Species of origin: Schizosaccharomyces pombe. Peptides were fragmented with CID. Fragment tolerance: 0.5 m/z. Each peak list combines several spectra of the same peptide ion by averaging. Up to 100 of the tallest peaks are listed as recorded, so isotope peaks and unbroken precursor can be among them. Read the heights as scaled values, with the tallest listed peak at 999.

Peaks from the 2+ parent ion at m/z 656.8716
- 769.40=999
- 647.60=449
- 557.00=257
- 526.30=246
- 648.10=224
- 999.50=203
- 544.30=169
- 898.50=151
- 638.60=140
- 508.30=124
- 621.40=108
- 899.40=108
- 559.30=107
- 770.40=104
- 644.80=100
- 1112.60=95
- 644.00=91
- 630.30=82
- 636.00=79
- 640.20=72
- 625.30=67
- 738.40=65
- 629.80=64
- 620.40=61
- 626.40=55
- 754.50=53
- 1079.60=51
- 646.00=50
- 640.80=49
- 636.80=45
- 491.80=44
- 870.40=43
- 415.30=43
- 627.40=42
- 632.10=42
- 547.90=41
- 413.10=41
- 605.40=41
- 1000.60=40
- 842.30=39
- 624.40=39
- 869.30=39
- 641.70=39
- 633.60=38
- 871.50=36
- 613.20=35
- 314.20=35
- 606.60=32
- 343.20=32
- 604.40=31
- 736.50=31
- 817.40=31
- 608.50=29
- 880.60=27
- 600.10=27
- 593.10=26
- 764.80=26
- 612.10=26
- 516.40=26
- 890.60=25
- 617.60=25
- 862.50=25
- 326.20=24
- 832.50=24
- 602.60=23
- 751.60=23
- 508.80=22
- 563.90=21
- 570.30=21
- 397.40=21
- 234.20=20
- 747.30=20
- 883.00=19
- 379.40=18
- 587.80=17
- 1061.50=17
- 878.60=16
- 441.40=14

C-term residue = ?
Lysine, i.e. K.

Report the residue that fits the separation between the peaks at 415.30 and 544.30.
The difference is 129.00, which corresponds to glutamate (E), residue mass 129.04.

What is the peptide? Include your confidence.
{"SILTEPLPDISK": "very high"}

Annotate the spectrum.
mz,ion
769.40,y7
647.60,p-H2O²⁺
557.00,y10²⁺
526.30,b5-H2O
999.50,y9
544.30,b5
898.50,y8
899.40,y8 iso1
559.30,y5
770.40,y7 iso1
1112.60,y10
754.50,b7
1079.60,b10
415.30,b4
1000.60,y9 iso1
314.20,b3
736.50,b7-H2O
234.20,y2
1061.50,b10-H2O

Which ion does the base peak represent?
m/z 769.40, ion y7, the last 7 residues (PLPDISK), charge 1+.

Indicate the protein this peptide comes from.
Peroxide stress-activated histidine kinase mak3 (mak3, O74539), residues 245 to 256.